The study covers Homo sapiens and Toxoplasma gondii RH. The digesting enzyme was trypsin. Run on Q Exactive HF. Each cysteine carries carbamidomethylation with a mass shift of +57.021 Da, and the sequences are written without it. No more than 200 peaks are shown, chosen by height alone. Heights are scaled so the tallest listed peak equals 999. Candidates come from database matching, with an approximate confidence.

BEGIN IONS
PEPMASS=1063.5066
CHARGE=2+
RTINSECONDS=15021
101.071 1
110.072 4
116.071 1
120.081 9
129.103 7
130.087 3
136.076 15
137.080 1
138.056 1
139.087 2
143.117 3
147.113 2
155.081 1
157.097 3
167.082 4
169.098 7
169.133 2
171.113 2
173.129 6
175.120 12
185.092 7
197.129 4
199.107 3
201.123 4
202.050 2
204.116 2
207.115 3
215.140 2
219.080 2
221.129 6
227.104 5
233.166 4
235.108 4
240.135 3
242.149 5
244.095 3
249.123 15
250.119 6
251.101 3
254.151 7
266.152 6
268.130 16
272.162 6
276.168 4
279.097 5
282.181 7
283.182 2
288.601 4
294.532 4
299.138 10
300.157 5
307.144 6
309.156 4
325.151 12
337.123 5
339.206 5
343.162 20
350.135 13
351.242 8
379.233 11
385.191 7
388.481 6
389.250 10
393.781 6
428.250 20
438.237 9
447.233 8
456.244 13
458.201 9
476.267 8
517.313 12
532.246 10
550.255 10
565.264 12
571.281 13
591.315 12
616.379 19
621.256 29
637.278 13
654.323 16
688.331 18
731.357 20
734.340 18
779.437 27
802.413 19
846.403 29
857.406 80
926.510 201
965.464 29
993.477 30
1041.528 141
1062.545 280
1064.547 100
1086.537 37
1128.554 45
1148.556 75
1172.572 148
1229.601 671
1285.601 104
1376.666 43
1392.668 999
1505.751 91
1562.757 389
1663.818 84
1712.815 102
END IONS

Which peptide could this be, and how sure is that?
  YDPSTGIYGMDFYVQLTR: 99%

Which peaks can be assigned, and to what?
y11 1392.668; y10 1229.601; y13 1562.757; y7 926.510; y9 1172.572; y8 1041.528; y12 1505.751; y14 1663.818; b6 621.256; y6 779.437; internal-PSTG 343.162; y5 616.379; y11-NH3++ 688.331; b7 734.340; Y immonium 136.076; internal-PSTGI 456.244; y4 517.313; y1 175.120; y3 389.250; F immonium 120.081; internal-PS 185.092; internal-TGI-H2O 254.151; internal-TGI 272.162; b2 279.097; internal-QL 242.149; y2 276.168; internal-PS-H2O 167.082; internal-LT-H2O 197.129; internal-PS-CO 157.097; internal-GI-CO 143.117; a2 251.101; internal-LT 215.140; internal-GI 171.113; Q immonium 101.071; Y immonium iso1 137.080

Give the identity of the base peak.
That's y11 at m/z 1392.668, in other words the last 11 residues (YGMDFYVQLTR), charge 1+.